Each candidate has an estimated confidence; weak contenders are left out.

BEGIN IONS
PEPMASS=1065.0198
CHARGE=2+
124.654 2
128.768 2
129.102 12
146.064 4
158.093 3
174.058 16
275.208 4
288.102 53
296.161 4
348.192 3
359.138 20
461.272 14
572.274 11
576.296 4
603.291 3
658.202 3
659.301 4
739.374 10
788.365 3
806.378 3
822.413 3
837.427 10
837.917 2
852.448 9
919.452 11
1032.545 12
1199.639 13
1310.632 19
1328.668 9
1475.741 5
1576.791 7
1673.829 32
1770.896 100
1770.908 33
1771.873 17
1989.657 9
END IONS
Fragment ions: y1-H2O+ = 129.102; a1+ = 146.064; b1+ = 174.058; y2+ = 275.208; b2+ = 288.102; PPT internal = 296.161; SFL internal = 348.192; b3+ = 359.138; y4+ = 461.272; PPTFE internal = 572.274; y5+ = 576.296; PPTFES internal = 659.301; y14++ = 837.427; y7+ = 852.448; y10+ = 1199.639; y11+ = 1328.668; y12+ = 1475.741; y13+ = 1576.791; y14+ = 1673.829; y15+ = 1770.896
Peptide: (ac)-MNAPPTFESFLLYDGEKK, 0.99
Modified residues: acetylation on the N-terminus
Chemical formula: C98H145N21O30S
Monoisotopic mass: 2128.0187 Da
Mass error: +3.0 ppm
Explained intensity: 71%
Protein: DNA-directed RNA polymerase II subunit RPB11 (LOC118266972, A0A2H1WXU7)
Species: Spodoptera frugiperda
Measured neutral mass: 2128.025 Da
Stretches of unproven order: S9-L11, L12-Y13, G15-E16

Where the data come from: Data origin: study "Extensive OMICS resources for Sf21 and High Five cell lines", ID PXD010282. The study covers Spodoptera frugiperda and Trichoplusia ni. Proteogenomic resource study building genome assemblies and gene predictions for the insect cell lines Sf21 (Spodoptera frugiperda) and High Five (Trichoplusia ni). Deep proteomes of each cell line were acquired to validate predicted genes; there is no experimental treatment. Conditions of this sample: strain: High Five; material: cells; extract: tryptic peptides, high pH reversed-phase prefractionated; method: MaxQuant Andromeda peak list, HCD FTMS. Proteins were subjected to digestion with trypsin. The peak lists were processed by MaxQuant, which moves fragments of known charge to their 1+ m/z.